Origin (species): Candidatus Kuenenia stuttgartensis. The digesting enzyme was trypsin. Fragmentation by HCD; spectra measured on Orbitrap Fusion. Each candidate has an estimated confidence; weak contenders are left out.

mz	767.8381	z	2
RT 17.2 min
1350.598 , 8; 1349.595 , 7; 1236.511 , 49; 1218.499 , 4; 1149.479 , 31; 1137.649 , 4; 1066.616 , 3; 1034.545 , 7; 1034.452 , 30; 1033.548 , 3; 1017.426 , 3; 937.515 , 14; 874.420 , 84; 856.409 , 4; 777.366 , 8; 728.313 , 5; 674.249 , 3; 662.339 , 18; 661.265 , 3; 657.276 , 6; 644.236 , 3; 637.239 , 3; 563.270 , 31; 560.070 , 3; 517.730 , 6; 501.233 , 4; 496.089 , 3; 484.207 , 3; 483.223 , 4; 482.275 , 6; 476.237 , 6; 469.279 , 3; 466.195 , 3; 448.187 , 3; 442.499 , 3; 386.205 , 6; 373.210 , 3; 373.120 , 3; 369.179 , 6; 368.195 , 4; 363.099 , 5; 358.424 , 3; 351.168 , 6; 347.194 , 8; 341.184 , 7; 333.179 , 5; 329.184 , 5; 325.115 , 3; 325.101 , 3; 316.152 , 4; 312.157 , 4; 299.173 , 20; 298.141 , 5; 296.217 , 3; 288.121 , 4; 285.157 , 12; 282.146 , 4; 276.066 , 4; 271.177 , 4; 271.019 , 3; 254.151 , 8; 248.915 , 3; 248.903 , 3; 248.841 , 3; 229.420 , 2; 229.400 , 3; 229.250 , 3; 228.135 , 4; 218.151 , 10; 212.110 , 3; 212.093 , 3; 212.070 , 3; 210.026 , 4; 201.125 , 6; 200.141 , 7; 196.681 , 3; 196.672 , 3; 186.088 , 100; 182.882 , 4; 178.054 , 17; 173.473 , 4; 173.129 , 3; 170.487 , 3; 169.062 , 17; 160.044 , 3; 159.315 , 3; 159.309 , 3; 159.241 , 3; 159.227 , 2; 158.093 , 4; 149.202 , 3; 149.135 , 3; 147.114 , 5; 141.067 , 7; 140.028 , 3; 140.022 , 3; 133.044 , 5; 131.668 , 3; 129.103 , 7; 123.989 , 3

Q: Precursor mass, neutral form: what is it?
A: 1533.662 Da, the result of (m/z minus 1.00728) times 2.

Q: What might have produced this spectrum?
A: ANLSDC[Carbamidomethyl]PDVSEEAK
Assignment confidence: very high

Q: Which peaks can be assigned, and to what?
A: y1 (147.11); y2 (218.15); y3 (347.19); y4 (476.24); y5 (563.27); y6 (662.34); y7 (777.37); y8 (874.42); y9 (1034.45); y9++ (517.73); y10 (1149.48); y11 (1236.51); y12 (1349.60); b2 (186.09); b3 (299.17); b4 (386.21); b5 (501.23); b6 (661.27); y1-H2O (129.10); y2-H2O (200.14); y2-NH3 (201.13); y3-H2O (329.18); y8-H2O (856.41); y9-NH3 (1017.43); y11-H2O (1218.50); b2-NH3 (169.06); b3-NH3 (282.15); b4-H2O (368.20); b4-NH3 (369.18); b5-H2O (483.22); b5-NH3 (484.21); b6-NH3 (644.24); a2 (158.09); a3 (271.18); int NL (228.14); int DC[Carbamidomethyl] (276.07); int LSD-H2O (298.14); int PDV (312.16); int LSD (316.15); int SDC[Carbamidomethyl] (363.10); int DC[Carbamidomethyl]P (373.12); int PDVSEE (657.28); Imm-C(cam) (133.04); y12 iso1 (1350.60)

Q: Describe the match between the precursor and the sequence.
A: From the calculated m/z, 767.8381, an error of 0.0 ppm follows.